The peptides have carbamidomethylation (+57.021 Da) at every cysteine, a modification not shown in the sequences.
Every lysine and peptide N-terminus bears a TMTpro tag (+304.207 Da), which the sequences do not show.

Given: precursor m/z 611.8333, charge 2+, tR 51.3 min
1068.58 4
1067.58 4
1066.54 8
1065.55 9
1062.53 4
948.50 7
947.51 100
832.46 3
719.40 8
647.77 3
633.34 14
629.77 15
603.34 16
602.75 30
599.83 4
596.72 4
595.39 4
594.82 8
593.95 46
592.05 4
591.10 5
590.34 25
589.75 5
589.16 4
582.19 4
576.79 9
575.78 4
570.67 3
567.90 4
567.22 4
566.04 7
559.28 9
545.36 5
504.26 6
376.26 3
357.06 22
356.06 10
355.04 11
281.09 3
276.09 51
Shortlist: {"AVDELDTR": "high"}
Modified residues: only the fixed ones
Calculated mass: 1221.6526 Da
Intensity explained: 50%
Bonds covered: 5 of 7
Neutral mass: 1221.652 Da
Residues the ladder does not order: V2-D3, T7-R8
Assignments: b6+ (947.51); y2+ (276.09); p-H2O++ (602.75); b3+ (590.34); y5+ (633.34); b4+ (719.40); b6+ iso1 (948.50); y4+ (504.26); b5+ (832.46); b1+ (376.26)

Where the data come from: organism=Streptomyces formicae. Experimental condition: material: whole-cell biomass; medium: SFM agar; time: 5 days growth. For digestion, trypsin was used. The instrument in this experiment was Orbitrap Eclipse; ions were fragmented by CID. MS2 resolution: low (0.5 m/z tolerance).